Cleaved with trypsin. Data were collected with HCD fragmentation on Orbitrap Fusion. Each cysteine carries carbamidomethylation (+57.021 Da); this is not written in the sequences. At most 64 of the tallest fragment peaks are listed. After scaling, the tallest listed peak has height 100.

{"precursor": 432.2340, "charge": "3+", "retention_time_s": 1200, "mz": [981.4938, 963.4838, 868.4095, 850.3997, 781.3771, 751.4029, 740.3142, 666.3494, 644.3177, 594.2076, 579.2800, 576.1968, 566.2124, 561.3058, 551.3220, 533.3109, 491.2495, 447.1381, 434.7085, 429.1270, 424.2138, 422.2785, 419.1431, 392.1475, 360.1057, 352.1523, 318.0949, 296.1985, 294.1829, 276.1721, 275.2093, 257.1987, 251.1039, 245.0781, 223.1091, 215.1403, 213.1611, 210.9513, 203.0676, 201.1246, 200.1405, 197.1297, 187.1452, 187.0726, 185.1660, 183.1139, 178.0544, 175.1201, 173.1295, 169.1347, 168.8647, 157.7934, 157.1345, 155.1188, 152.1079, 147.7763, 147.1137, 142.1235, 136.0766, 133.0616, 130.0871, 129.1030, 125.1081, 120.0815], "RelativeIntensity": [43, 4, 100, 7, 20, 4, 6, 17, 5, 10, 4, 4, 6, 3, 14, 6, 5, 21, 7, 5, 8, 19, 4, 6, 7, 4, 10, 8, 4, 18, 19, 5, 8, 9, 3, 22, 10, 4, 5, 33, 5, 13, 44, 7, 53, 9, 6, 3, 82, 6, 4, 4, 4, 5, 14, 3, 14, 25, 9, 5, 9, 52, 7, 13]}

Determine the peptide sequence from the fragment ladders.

In neutral form, the 3+ precursor at m/z 432.2340 has a mass of 1293.680 Da.

y ladder (C-terminus first), start = water + proton (19.018):
y1 147.1137: +128.0959 = K
y2 275.2093: +128.0956 = K
y3 422.2785: +147.0692 = F
y4 551.3220: +129.0435 = E
y5 666.3494: +115.0274 = D
y6 781.3771: +115.0277 = D
y7 868.4095: +87.0324 = S
y8 981.4938: +113.0843 = L/I
From the last y ion to the intact peptide (MH+): 313.19 = residues left unassigned

From these steps alone: [313.19 Da]LSDDEFKK. Any L could be I.

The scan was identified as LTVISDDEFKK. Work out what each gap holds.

LTV accounts for the 313.19 gap (calc. 313.200).
Its calculated mass is 1293.682 Da, and the precursor gives 1293.680.

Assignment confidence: near certain
Peak labels: {"120.08": "immonium F", "129.10": "y_1-H2O", "130.09": "y_1-NH3", "147.11": "y_1", "173.13": "internal-TV-CO", "183.11": "internal-TV-H2O", "185.17": "internal-VI-CO", "187.15": "a_2", "197.13": "b_2-H2O", "201.12": "internal-TV", "203.07": "internal-SD", "213.16": "internal-VI", "215.14": "b_2", "245.08": "internal-DE", "257.20": "y_2-H2O", "275.21": "y_2", "276.17": "internal-FK", "296.20": "b_3-H2O", "318.09": "internal-SDD", "360.11": "internal-DDE", "392.15": "internal-DEF", "422.28": "y_3", "434.71": "y_7^2", "447.14": "internal-SDDE", "491.25": "y_8^2", "533.31": "y_4-H2O", "551.32": "y_4", "666.35": "y_5", "781.38": "y_6", "850.40": "y_7-H2O", "868.41": "y_7", "963.48": "y_8-H2O", "981.49": "y_8"}